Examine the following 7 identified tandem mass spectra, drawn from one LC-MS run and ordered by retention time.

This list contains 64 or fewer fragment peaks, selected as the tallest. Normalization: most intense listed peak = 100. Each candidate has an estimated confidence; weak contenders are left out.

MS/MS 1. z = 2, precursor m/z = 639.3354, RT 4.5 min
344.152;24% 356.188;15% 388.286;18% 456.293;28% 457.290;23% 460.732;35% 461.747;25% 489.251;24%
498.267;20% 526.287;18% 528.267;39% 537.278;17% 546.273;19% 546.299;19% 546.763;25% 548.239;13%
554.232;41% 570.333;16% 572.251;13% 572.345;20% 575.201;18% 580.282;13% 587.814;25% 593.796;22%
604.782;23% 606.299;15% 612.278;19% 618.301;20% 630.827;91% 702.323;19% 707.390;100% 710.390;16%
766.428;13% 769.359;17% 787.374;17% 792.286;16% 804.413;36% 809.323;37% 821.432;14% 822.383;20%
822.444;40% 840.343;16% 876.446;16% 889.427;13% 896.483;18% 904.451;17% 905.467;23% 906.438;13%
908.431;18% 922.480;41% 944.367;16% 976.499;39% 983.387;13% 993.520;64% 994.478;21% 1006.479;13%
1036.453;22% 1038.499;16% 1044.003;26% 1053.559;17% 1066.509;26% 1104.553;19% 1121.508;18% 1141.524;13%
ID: GNIATNHNLPAR
Certainty: 0.99
Also possible: -
Chemical formula: C53H88N20O17
Calculated monoisotopic mass: 1276.6636 Da
Matched intensity: 33%
From protein: Probable isocitrate dehydrogenase [NAD] gamma 2, mitochondrial (Q8BPC6)
Species: Mus musculus
Order taken from the database: G1-I3, L9-R12
Annotated peaks:
344.152;24%(?) 356.188;15%(b4) 388.286;18%(?) 456.293;28%(y4) 457.290;23%(?) 460.732;35%(?) 461.747;25%(y8²⁺) 489.251;24%(?)
498.267;20%(?) 526.287;18%(?) 528.267;39%(?) 537.278;17%(?) 546.273;19%(?) 546.299;19%(?) 546.763;25%(?) 548.239;13%(?)
554.232;41%(?) 570.333;16%(y5) 572.251;13%(?) 572.345;20%(?) 575.201;18%(?) 580.282;13%(?) 587.814;25%(?) 593.796;22%(?)
604.782;23%(?) 606.299;15%(?) 612.278;19%(?) 618.301;20%(?) 630.827;91%(precursor-NH3²⁺) 702.323;19%(?) 707.390;100%(y6) 710.390;16%(?)
766.428;13%(?) 769.359;17%(?) 787.374;17%(?) 792.286;16%(?) 804.413;36%(y7-NH3) 809.323;37%(?) 821.432;14%(y7) 822.383;20%(b8)
822.444;40%(?) 840.343;16%(?) 876.446;16%(?) 889.427;13%(?) 896.483;18%(?) 904.451;17%(?) 905.467;23%(y8-NH3) 906.438;13%(?)
908.431;18%(?) 922.480;41%(y8) 944.367;16%(?) 976.499;39%(y9-NH3) 983.387;13%(?) 993.520;64%(y9) 994.478;21%(?) 1006.479;13%(?)
1036.453;22%(?) 1038.499;16%(?) 1044.003;26%(?) 1053.559;17%(?) 1066.509;26%(?) 1104.553;19%(?) 1121.508;18%(?) 1141.524;13%(?)

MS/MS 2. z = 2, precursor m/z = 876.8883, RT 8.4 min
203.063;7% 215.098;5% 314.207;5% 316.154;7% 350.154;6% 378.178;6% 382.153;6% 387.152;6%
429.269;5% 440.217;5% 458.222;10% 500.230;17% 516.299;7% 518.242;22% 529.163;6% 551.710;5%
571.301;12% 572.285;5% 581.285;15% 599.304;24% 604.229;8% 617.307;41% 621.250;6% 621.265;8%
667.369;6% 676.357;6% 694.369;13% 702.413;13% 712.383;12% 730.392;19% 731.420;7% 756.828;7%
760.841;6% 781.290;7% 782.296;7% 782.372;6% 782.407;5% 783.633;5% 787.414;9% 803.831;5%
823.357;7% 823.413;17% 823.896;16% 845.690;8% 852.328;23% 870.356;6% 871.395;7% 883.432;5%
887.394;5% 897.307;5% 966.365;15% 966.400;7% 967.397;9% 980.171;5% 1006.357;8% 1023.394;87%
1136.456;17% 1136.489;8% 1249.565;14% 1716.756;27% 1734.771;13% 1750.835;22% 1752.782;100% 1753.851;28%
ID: VDSTTLLGNAC(cam)QDC(cam)AK
Certainty: 0.99
Also possible: -
Chemical formula: C69H117N21O28S2
Calculated monoisotopic mass: 1751.7818 Da
Matched intensity: 50%
From protein: Protein FAM118A (Fam118a, Q91YN1)
Species: Mus musculus
Order taken from the database: V1-D2, S3-T5, Q12-D13, C14-K16
Annotated peaks:
203.063;7%(?) 215.098;5%(b2) 314.207;5%(?) 316.154;7%(?) 350.154;6%(?) 378.178;6%(y3) 382.153;6%(?) 387.152;6%(?)
429.269;5%(internal TTLL) 440.217;5%(?) 458.222;10%(?) 500.230;17%(?) 516.299;7%(?) 518.242;22%(?) 529.163;6%(?) 551.710;5%(?)
571.301;12%(?) 572.285;5%(?) 581.285;15%(?) 599.304;24%(b6-H2O) 604.229;8%(y5-NH3) 617.307;41%(b6) 621.250;6%(?) 621.265;8%(y5)
667.369;6%(?) 676.357;6%(?) 694.369;13%(?) 702.413;13%(?) 712.383;12%(b7-H2O) 730.392;19%(b7) 731.420;7%(?) 756.828;7%(?)
760.841;6%(y14-H2O²⁺) 781.290;7%(y6) 782.296;7%(y6+i) 782.372;6%(?) 782.407;5%(?) 783.633;5%(?) 787.414;9%(b8) 803.831;5%(?)
823.357;7%(?) 823.413;17%(?) 823.896;16%(?) 845.690;8%(?) 852.328;23%(y7) 870.356;6%(?) 871.395;7%(?) 883.432;5%(b9-H2O)
887.394;5%(?) 897.307;5%(?) 966.365;15%(y8) 966.400;7%(?) 967.397;9%(?) 980.171;5%(?) 1006.357;8%(y9-NH3) 1023.394;87%(y9)
1136.456;17%(?) 1136.489;8%(y10) 1249.565;14%(y11) 1716.756;27%(?) 1734.771;13%(?) 1750.835;22%(?) 1752.782;100%(precursor) 1753.851;28%(?)

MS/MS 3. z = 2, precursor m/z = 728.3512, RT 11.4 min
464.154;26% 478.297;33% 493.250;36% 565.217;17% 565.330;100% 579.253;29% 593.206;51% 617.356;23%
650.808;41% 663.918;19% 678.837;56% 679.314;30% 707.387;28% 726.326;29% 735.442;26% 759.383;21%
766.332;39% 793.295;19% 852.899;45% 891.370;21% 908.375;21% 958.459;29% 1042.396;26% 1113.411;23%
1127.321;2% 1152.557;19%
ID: VGM(ox)C(cam)EQAVSAFLK
Certainty: 0.99
Also possible: -
Chemical formula: C62H102N16O20S2
Calculated monoisotopic mass: 1454.6898 Da
Matched intensity: 34%
From protein: WD repeat-containing protein 35 (Wdr35, Q8BND3)
Species: Mus musculus
Order taken from the database: V1-M3, A7-V8, A10-K13
Annotated peaks:
464.154;26%(b4) 478.297;33%(y4) 493.250;36%(?) 565.217;17%(?) 565.330;100%(y5) 579.253;29%(?) 593.206;51%(b5) 617.356;23%(?)
650.808;41%(?) 663.918;19%(?) 678.837;56%(?) 679.314;30%(?) 707.387;28%(?) 726.326;29%(?) 735.442;26%(y7) 759.383;21%(?)
766.332;39%(?) 793.295;19%(?) 852.899;45%(?) 891.370;21%(b8) 908.375;21%(?) 958.459;29%(?) 1042.396;26%(?) 1113.411;23%(?)
1127.321;2%(?) 1152.557;19%(y10)

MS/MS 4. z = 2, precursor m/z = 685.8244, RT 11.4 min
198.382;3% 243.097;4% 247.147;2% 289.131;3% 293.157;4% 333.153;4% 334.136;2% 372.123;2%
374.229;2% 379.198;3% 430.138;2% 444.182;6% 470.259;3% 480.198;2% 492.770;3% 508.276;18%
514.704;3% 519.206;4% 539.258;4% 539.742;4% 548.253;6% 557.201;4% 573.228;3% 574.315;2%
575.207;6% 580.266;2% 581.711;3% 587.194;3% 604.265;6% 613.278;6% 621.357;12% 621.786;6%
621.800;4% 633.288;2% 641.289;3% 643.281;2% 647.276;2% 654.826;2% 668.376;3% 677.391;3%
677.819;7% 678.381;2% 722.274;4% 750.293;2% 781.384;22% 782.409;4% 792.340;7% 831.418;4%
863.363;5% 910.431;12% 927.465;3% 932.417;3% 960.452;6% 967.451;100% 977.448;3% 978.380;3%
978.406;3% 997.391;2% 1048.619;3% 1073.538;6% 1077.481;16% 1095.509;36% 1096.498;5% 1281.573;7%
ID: AGFQGEC(cam)IDFVK
Certainty: 0.99
Also possible: -
Chemical formula: C61H91N15O19S
Calculated monoisotopic mass: 1369.6336 Da
Matched intensity: 61%
From protein: Beta/gamma crystallin domain-containing protein 3 (Crybg3, Q80W49)
Species: Mus musculus
Order taken from the database: A1-G2, F10-K12
Annotated peaks:
198.382;3%(?) 243.097;4%(?) 247.147;2%(?) 289.131;3%(?) 293.157;4%(?) 333.153;4%(internal GFQ) 334.136;2%(?) 372.123;2%(?)
374.229;2%(?) 379.198;3%(?) 430.138;2%(?) 444.182;6%(b5-NH3) 470.259;3%(?) 480.198;2%(?) 492.770;3%(?) 508.276;18%(y4)
514.704;3%(?) 519.206;4%(?) 539.258;4%(y9-H2O²⁺) 539.742;4%(y9-NH3²⁺) 548.253;6%(y9²⁺) 557.201;4%(?) 573.228;3%(b6-NH3) 574.315;2%(?)
575.207;6%(?) 580.266;2%(?) 581.711;3%(?) 587.194;3%(?) 604.265;6%(?) 613.278;6%(y10-NH3²⁺) 621.357;12%(y5) 621.786;6%(?)
621.800;4%(y10²⁺) 633.288;2%(?) 641.289;3%(y11-H2O²⁺) 643.281;2%(?) 647.276;2%(?) 654.826;2%(?) 668.376;3%(?) 677.391;3%(?)
677.819;7%(?) 678.381;2%(?) 722.274;4%(?) 750.293;2%(b7) 781.384;22%(y6) 782.409;4%(?) 792.340;7%(?) 831.418;4%(?)
863.363;5%(b8) 910.431;12%(y7) 927.465;3%(?) 932.417;3%(?) 960.452;6%(?) 967.451;100%(y8) 977.448;3%(?) 978.380;3%(?)
978.406;3%(b9) 997.391;2%(?) 1048.619;3%(?) 1073.538;6%(?) 1077.481;16%(?) 1095.509;36%(y9) 1096.498;5%(?) 1281.573;7%(y11-H2O)

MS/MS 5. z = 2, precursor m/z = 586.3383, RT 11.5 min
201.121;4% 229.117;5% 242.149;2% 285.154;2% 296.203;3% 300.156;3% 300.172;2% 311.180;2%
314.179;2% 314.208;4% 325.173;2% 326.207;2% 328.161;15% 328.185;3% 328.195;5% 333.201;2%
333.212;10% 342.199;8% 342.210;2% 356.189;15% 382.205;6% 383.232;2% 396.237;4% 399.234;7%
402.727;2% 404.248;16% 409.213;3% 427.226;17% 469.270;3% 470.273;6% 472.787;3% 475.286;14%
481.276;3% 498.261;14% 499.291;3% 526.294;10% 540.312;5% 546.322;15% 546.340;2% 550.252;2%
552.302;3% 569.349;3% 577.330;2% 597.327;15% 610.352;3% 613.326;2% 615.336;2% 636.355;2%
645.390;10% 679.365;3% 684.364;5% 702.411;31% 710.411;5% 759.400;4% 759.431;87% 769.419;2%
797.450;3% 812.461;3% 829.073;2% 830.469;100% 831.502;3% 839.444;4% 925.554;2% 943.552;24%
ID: DLLAGGVAAAVSK
Certainty: 0.99
Also possible: -
Chemical formula: C51H90N14O17
Calculated monoisotopic mass: 1170.6608 Da
Matched intensity: 61%
From protein: ADP/ATP translocase 4 (Slc25a31, Q3V132)
Species: Mus musculus
Order taken from the database: D1-L2, V11-K13
Annotated peaks:
201.121;4%(a2) 229.117;5%(b2) 242.149;2%(internal LAG) 285.154;2%(internal AGGV) 296.203;3%(?) 300.156;3%(?) 300.172;2%(?) 311.180;2%(?)
314.179;2%(?) 314.208;4%(a3) 325.173;2%(?) 326.207;2%(?) 328.161;15%(?) 328.185;3%(?) 328.195;5%(?) 333.201;2%(?)
333.212;10%(y3) 342.199;8%(b3) 342.210;2%(?) 356.189;15%(?) 382.205;6%(?) 383.232;2%(?) 396.237;4%(?) 399.234;7%(?)
402.727;2%(?) 404.248;16%(y4) 409.213;3%(?) 427.226;17%(?) 469.270;3%(?) 470.273;6%(?) 472.787;3%(?) 475.286;14%(y5)
481.276;3%(?) 498.261;14%(?) 499.291;3%(?) 526.294;10%(?) 540.312;5%(?) 546.322;15%(y6) 546.340;2%(?) 550.252;2%(?)
552.302;3%(?) 569.349;3%(?) 577.330;2%(precursor-H2O²⁺) 597.327;15%(?) 610.352;3%(?) 613.326;2%(?) 615.336;2%(?) 636.355;2%(?)
645.390;10%(y7) 679.365;3%(?) 684.364;5%(?) 702.411;31%(y8) 710.411;5%(?) 759.400;4%(?) 759.431;87%(y9) 769.419;2%(?)
797.450;3%(?) 812.461;3%(y10-H2O) 829.073;2%(?) 830.469;100%(y10) 831.502;3%(?) 839.444;4%(?) 925.554;2%(?) 943.552;24%(y11)

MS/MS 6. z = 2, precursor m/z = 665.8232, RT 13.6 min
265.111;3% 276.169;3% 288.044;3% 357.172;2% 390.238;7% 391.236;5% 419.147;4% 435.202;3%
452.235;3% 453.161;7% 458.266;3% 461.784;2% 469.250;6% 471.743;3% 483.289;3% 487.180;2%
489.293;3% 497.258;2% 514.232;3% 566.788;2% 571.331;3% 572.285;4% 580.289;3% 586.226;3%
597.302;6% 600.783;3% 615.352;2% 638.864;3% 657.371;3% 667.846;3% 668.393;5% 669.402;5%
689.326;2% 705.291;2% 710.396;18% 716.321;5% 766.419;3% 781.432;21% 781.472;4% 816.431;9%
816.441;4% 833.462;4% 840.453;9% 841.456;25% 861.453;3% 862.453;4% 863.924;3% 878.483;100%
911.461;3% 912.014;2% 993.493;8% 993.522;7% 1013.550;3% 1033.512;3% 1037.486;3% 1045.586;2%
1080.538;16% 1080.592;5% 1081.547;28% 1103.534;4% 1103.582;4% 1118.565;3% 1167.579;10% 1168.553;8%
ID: YSSDPALQFFR
Certainty: 0.99
Also possible: -
Chemical formula: C62H87N15O18
Calculated monoisotopic mass: 1329.6354 Da
Matched intensity: 46%
From protein: Tetratricopeptide repeat protein 21A (Ttc21a, Q8C0S4)
Species: Mus musculus
Order taken from the database: L7-Q8, F9-R11
Annotated peaks:
265.111;3%(?) 276.169;3%(?) 288.044;3%(?) 357.172;2%(?) 390.238;7%(?) 391.236;5%(?) 419.147;4%(?) 435.202;3%(?)
452.235;3%(y3-NH3) 453.161;7%(b4) 458.266;3%(?) 461.784;2%(?) 469.250;6%(y3) 471.743;3%(?) 483.289;3%(?) 487.180;2%(?)
489.293;3%(?) 497.258;2%(y8²⁺) 514.232;3%(?) 566.788;2%(?) 571.331;3%(?) 572.285;4%(?) 580.289;3%(y4-NH3) 586.226;3%(?)
597.302;6%(?) 600.783;3%(?) 615.352;2%(?) 638.864;3%(?) 657.371;3%(?) 667.846;3%(?) 668.393;5%(?) 669.402;5%(?)
689.326;2%(?) 705.291;2%(?) 710.396;18%(y5) 716.321;5%(b7-H2O) 766.419;3%(?) 781.432;21%(y6) 781.472;4%(?) 816.431;9%(?)
816.441;4%(?) 833.462;4%(?) 840.453;9%(?) 841.456;25%(?) 861.453;3%(y7-NH3) 862.453;4%(?) 863.924;3%(?) 878.483;100%(y7)
911.461;3%(?) 912.014;2%(?) 993.493;8%(?) 993.522;7%(y8) 1013.550;3%(?) 1033.512;3%(?) 1037.486;3%(?) 1045.586;2%(?)
1080.538;16%(y9) 1080.592;5%(?) 1081.547;28%(?) 1103.534;4%(?) 1103.582;4%(?) 1118.565;3%(?) 1167.579;10%(y10) 1168.553;8%(?)

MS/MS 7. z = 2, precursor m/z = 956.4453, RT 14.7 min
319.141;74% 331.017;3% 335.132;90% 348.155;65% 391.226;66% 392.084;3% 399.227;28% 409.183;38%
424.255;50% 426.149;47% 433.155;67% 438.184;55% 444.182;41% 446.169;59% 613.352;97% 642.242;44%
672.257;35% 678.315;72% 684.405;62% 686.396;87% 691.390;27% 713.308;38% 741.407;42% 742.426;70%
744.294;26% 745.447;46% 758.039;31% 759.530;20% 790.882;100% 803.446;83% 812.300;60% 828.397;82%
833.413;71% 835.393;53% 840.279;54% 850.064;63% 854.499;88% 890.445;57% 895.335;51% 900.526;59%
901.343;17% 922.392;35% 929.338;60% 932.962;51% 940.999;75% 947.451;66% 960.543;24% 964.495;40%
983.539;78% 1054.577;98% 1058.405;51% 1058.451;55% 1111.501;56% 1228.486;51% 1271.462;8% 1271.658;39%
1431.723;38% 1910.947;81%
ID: GGGYFC(cam)SEAELGADLPLR
Certainty: 0.90
Also possible: -
Chemical formula: C83H126N22O28S
Calculated monoisotopic mass: 1910.8833 Da
Matched intensity: 29%
From protein: Spermatogenesis-associated protein 20 (Spata20, Q80YT5)
Species: Mus musculus
Order taken from the database: G1-Y4, F5-C6, S7-E8, D14-R18
Annotated peaks:
319.141;74%(?) 331.017;3%(?) 335.132;90%(b4) 348.155;65%(?) 391.226;66%(?) 392.084;3%(?) 399.227;28%(?) 409.183;38%(?)
424.255;50%(?) 426.149;47%(?) 433.155;67%(?) 438.184;55%(?) 444.182;41%(?) 446.169;59%(?) 613.352;97%(y5) 642.242;44%(b6)
672.257;35%(?) 678.315;72%(?) 684.405;62%(y6) 686.396;87%(?) 691.390;27%(?) 713.308;38%(?) 741.407;42%(y7) 742.426;70%(?)
744.294;26%(?) 745.447;46%(?) 758.039;31%(?) 759.530;20%(?) 790.882;100%(?) 803.446;83%(?) 812.300;60%(?) 828.397;82%(?)
833.413;71%(?) 835.393;53%(?) 840.279;54%(b8-H2O) 850.064;63%(?) 854.499;88%(y8) 890.445;57%(?) 895.335;51%(?) 900.526;59%(?)
901.343;17%(a9) 922.392;35%(?) 929.338;60%(b9) 932.962;51%(?) 940.999;75%(?) 947.451;66%(precursor-H2O²⁺) 960.543;24%(?) 964.495;40%(?)
983.539;78%(y9) 1054.577;98%(y10) 1058.405;51%(b10) 1058.451;55%(?) 1111.501;56%(?) 1228.486;51%(b12) 1271.462;8%(?) 1271.658;39%(?)
1431.723;38%(?) 1910.947;81%(?)

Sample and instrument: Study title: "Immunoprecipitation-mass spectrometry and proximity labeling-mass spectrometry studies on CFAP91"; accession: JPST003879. In terms of species, the sample is from Mus musculus. Experimental condition: method: nanoLC-MS/MS, timsTOF Pro. The protein sample was treated with trypsin for digestion.